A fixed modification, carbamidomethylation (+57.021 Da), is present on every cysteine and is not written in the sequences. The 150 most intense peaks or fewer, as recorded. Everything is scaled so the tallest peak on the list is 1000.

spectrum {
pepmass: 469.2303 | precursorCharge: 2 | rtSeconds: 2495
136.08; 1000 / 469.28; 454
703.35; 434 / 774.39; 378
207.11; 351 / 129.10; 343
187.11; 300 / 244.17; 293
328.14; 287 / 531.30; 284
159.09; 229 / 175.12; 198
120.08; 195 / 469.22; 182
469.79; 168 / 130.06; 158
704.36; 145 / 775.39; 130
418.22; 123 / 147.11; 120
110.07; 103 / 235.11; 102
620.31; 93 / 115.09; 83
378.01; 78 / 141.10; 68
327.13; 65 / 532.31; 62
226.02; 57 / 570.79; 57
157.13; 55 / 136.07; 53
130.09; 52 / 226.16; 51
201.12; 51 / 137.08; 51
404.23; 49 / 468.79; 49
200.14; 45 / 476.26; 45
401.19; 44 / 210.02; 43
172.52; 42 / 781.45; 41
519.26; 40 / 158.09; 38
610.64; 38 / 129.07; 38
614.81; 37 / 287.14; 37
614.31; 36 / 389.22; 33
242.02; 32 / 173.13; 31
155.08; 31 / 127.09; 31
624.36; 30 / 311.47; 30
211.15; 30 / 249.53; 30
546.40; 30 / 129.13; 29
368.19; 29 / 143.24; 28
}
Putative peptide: YAGDIGWR
Est. probability: 95%
Also possible: n/a
Elemental formula: C43H60N12O12
Precursor mass error: +0.7 ppm
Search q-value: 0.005
Neutral mass: 936.446 Da
What each peak is:
175.12,y1
418.22,y3
531.30,y4
703.35,y6
774.39,y7
235.11,b2
158.09,y1-NH3
401.19,y3-NH3
207.11,a2
129.07,int AG
136.08,immonium Y
159.09,immonium W
137.08,immonium Y 13C
532.31,y4 13C
704.36,y6 13C
775.39,y7 13C

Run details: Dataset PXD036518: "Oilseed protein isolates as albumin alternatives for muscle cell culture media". Sample conditions: organism: Brassica napus; material: rapeseed protein isolate; extract: alkaline extraction, acid precipitation, soluble at pH 7.2, ultrafiltration 3 kDa. Proteolysis: trypsin. Instrument and fragmentation method: Orbitrap Exploris 480, HCD.